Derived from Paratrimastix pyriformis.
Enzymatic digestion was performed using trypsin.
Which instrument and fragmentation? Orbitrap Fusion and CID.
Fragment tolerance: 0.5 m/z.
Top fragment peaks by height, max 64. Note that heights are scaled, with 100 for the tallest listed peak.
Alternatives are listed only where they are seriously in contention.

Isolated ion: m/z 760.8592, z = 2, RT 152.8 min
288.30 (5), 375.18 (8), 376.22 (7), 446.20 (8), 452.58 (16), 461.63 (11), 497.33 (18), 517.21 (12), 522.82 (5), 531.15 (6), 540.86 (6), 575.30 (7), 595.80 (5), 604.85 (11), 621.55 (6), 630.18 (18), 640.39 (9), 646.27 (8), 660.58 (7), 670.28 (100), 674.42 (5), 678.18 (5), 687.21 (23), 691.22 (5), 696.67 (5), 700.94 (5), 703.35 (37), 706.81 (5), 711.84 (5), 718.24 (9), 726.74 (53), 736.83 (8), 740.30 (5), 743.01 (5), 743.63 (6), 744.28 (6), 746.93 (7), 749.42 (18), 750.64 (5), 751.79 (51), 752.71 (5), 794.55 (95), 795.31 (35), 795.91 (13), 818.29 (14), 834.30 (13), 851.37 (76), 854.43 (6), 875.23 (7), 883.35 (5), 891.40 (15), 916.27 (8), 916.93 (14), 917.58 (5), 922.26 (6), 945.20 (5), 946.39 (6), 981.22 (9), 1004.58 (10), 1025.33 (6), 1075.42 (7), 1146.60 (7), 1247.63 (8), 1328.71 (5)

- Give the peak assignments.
  y3+	375.18
y4+	446.20
b4+	517.21
y5+	575.30
b5+	630.18
y6+	646.27
y13++	674.42
b6+	687.21
y7+	703.35
precursor-H2O++	751.79
b7+	818.29
y8+	834.30
b8+	875.23
y9+	891.40
b9+	946.39
y10+	1004.58
b10+	1075.42
b11+	1146.60
b12+	1247.63

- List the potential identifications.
  - (ac)-MDDLLGMGAEATVR (0.99)

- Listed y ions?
  y3, y4, y5, y6, y7, y8, y9, y10 and y13.

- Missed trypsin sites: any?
  No.